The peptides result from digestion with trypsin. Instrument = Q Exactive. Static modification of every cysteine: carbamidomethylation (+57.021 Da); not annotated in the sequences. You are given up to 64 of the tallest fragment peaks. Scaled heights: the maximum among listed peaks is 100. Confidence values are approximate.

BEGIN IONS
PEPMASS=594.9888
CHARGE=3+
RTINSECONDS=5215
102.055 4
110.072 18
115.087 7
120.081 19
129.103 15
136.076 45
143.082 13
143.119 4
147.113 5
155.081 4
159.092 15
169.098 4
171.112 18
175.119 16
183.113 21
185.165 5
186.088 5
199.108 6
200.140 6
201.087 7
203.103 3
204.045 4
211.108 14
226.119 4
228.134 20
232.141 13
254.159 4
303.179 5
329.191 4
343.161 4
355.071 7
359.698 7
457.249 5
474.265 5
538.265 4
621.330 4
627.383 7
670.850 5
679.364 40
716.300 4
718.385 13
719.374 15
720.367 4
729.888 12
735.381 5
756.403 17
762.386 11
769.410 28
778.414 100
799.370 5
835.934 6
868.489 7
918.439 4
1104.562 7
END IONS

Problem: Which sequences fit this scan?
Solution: LNPTPRPTTSPFLEGR - 99%

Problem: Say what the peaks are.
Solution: 102.06 is E immonium, 120.08 is F immonium, 171.11 is internal PT-CO, 175.12 is y1, 199.11 is internal PT, 200.14 is a2, 203.10 is internal TT, 211.11 is b2-NH3, 228.13 is b2, 232.14 is y2, 254.16 is internal PR, 359.70 is y6++, 474.27 is y4, 621.33 is y5, 670.85 is y12-NH3++, 679.36 is y12++, 718.39 is y6, 729.89 is y13++, 769.41 is y14-H2O++, 778.41 is y14++, 1104.56 is y10

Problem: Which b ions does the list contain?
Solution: b2.

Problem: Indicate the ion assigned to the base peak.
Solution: The peak at m/z 778.414 is y14++: the last 14 residues (PTPRPTTSPFLEGR), charge 2+.